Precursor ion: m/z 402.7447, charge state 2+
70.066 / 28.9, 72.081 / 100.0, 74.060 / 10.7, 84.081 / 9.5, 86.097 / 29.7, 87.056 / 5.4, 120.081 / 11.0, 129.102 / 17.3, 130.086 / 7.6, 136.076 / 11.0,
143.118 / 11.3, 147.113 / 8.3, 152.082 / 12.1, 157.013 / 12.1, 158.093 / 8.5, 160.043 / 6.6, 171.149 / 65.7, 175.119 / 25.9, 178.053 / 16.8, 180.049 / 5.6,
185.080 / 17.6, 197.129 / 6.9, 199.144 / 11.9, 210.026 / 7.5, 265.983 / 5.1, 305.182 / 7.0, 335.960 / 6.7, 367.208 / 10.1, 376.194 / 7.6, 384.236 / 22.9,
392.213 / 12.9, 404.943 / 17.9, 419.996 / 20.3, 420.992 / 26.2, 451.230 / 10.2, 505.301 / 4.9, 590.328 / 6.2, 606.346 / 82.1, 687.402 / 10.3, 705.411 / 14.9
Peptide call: VVTLSGTK 0.99
Mods: none
Formula: C35H65N9O12
Monoisotopic mass: 803.4753 Da
Protein match: Uncharacterized conserved protein (SAMN05444388_11022, A0A1M5SJA8)
Position in protein: 248-255
Taxon: Flavobacterium johnsoniae
Precursor neutral mass: 803.475 Da
Explained peaks:
- imm. V, 72.08
- imm. T, 74.06
- imm. K-NH3, 84.08
- imm. L/I, 86.10
- y1-H2O, 129.10
- y1-NH3, 130.09
- y1, 147.11
- a2, 171.15
- b2, 199.14
- y3, 305.18
- y4, 392.21
- y5, 505.30
- y6, 606.35
- y7-H2O, 687.40
- y7, 705.41

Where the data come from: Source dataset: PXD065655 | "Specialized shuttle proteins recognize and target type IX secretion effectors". Sample: Flavobacterium johnsoniae. Experimental condition: strain: CJ1827 (streptomycin-resistant derivative of ATCC 17061); material: cell lysate; medium: Casitone Yeast Extract (CYE); extract: anti-GFP co-immunoprecipitation after DSSO cross-linking. The enzyme used for digestion was trypsin. The spectra were recorded on Q Exactive Plus. Where isotope peaks gave a fragment's charge, it was converted to its singly charged m/z.